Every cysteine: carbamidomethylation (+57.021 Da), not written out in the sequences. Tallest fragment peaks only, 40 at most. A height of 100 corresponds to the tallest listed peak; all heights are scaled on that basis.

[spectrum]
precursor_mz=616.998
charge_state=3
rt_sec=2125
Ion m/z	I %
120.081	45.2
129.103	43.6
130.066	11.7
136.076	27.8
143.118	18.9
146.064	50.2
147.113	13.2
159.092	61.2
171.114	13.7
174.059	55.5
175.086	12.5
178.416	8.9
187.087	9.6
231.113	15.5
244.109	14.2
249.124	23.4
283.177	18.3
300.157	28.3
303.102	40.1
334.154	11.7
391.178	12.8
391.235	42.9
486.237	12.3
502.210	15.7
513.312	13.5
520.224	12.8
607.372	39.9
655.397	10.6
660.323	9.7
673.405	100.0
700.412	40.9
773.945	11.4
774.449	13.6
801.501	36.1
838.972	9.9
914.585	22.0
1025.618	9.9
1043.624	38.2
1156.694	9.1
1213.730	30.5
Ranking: {"[+42.0106]-MEFWGIEIKPGKPFK": "confident"}
Modifications: acetylation on the N-terminus
Chemical formula: C90H133N19O21S
Calculated monoisotopic mass: 1847.9644 Da
Cleavages seen: 10 of 14
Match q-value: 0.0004
Observed mass: 1847.972 Da
Residues the ladder does not order: G5-I6, P10-K12, P13-F14
Peak annotations: 120.081: imm(F), 129.103: y1-H2O, 143.118: internal GI-CO, 146.064: a1, 147.113: y1, 159.092: imm(W), 171.114: internal GI, 174.059: b1, 244.109: internal WG, 283.177: internal KPG, 300.157: internal GIE, 303.102: b2, 334.154: internal FW, 391.178: internal FWG, 391.235: y3, 486.237: internal WGIE, 513.312: y9-H2O++, 520.224: internal EFWG, 607.372: y11++, 673.405: y6, 700.412: y12++, 773.945: y13++, 774.449: y13++ isotope, 801.501: y7, 914.585: y8, 1025.618: y9-H2O, 1043.624: y9, 1213.730: y11

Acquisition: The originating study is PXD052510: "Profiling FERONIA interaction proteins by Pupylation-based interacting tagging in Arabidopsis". Origin (species): Arabidopsis thaliana. Recorded for this sample: strain: Col-0; extract: anti-FLAG immunoprecipitation of pupylated proteins. Proteins were cut into peptides with trypsin. How were the spectra acquired? On Orbitrap Fusion Lumos, using HCD.